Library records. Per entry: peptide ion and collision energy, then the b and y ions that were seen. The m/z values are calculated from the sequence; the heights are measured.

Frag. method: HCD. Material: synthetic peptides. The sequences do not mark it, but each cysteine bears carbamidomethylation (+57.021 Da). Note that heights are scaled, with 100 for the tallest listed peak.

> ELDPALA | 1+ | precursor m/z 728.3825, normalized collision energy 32
203.139(32) "y2+"
243.134(12) "b2+"
358.161(31) "b3+"
371.229(100) "y4+"
526.251(49) "b5+"
639.335(37) "b6+"

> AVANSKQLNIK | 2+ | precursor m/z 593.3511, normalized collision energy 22
147.113(20) "y1+"
171.113(20) "b2+"
242.150(9) "b3+"
260.197(10) "y2+"
356.193(4) "b4+"
374.240(9) "y3+"
443.225(6) "b5+"
463.756(6) "b9++"
472.780(19) "y8++"
487.324(5) "y4+"
508.298(100) "y9++"
520.298(5) "b10++"
557.833(12) "y10++"
571.320(8) "b6+"
615.382(13) "y5+"
699.378(3) "b7+"
743.477(8) "y6+"
812.462(6) "b8+"
830.509(10) "y7+"
926.505(9) "b9+"
944.552(10) "y8+"
1015.589(18) "y9+"
1039.589(13) "b10+"

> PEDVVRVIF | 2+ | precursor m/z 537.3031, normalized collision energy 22
166.086(23) "y1+"
227.103(38) "b2+"
279.170(8) "y2+"
342.130(16) "b3+"
348.687(3) "b6++"
398.222(21) "b7++"
441.198(14) "b4+"
454.764(100) "b8++"
534.340(13) "y4+"
540.266(6) "b5+"
633.408(18) "y5+"
696.367(4) "b6+"
732.477(9) "y6+"
795.436(16) "b7+"
847.504(52) "y7+"
908.520(16) "b8+"
976.546(20) "y8+"